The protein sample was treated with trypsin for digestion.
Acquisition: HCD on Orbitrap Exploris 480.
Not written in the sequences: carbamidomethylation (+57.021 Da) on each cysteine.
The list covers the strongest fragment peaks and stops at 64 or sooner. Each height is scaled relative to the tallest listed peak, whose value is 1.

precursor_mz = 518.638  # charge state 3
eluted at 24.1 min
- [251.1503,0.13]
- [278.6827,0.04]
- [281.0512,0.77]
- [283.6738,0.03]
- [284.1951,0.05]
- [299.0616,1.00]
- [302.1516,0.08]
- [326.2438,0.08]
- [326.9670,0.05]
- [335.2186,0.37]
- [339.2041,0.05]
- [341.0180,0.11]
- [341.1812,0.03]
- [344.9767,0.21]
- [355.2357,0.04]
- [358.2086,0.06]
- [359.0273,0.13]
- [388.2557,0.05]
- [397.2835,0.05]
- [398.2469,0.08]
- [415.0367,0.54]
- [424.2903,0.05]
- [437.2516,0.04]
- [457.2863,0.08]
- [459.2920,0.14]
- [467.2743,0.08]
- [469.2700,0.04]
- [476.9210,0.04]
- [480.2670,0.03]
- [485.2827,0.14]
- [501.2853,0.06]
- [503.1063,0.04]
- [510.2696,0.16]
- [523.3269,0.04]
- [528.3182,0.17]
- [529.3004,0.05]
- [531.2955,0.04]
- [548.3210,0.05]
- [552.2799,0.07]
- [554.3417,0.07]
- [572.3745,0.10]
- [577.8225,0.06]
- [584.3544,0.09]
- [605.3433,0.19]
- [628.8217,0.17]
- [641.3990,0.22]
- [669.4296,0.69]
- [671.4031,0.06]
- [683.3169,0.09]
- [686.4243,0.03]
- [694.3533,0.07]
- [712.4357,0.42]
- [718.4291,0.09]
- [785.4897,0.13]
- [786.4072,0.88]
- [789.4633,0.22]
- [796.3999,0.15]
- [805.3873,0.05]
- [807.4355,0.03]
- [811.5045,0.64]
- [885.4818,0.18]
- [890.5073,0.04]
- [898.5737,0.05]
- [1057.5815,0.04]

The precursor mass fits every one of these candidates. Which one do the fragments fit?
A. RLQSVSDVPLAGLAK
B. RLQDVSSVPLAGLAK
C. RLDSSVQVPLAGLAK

A fits best.

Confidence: 99%
Fragment assignments:
b(5)-H2O++	283.6738
y(7)++	335.2186
internal-PLAG	339.2041
internal-LAGL	355.2357
y(4)	388.2557
b(3)	398.2469
a(4)	457.2863
y(5)	459.2920
b(4)-H2O	467.2743
b(4)	485.2827
internal-PLAGLA	523.3269
b(10)++	548.3210
y(6)	572.3745
b(5)	584.3544
y(7)	669.4296
b(7)	786.4072
b(8)	885.4818